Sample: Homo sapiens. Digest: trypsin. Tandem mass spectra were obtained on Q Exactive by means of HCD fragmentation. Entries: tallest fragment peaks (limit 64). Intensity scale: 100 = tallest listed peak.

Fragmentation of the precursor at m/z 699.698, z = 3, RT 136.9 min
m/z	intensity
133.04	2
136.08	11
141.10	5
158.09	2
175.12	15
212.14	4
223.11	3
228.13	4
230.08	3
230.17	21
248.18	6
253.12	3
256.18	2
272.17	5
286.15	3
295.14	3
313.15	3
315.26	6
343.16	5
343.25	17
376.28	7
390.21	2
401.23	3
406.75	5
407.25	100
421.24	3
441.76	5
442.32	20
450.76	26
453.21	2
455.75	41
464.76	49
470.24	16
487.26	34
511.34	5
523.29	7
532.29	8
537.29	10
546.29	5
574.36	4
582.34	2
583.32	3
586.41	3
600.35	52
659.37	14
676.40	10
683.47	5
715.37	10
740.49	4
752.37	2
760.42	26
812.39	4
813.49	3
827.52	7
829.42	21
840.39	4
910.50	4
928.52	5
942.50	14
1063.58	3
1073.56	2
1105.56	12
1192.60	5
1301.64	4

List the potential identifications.
(+229.16)-LVC(+57.02)GM(+15.99)VSYLNDLPSQR - 0.90

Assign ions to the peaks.
m/z 175.12: y1
m/z 390.21: y3
m/z 487.26: y4
m/z 600.35: y5
m/z 715.37: y6
m/z 829.42: y7
m/z 942.50: y8
m/z 1105.56: y9
m/z 1192.60: y10
m/z 343.25: b1
m/z 442.32: b2
m/z 659.37: b4
m/z 158.09: y1-NH3
m/z 286.15: y2-NH3
m/z 470.24: y4-NH3
m/z 582.34: y5-H2O
m/z 583.32: y5-NH3
m/z 812.39: y7-NH3
m/z 928.52: b7-CH4SO
m/z 315.26: a1
m/z 574.36: a3
m/z 295.14: int(PSQ-H2O)
m/z 313.15: int(PSQ)
m/z 343.16: int(LND)
m/z 133.04: imm(C(cam))
m/z 136.08: imm(Y)
m/z 230.17: intact tag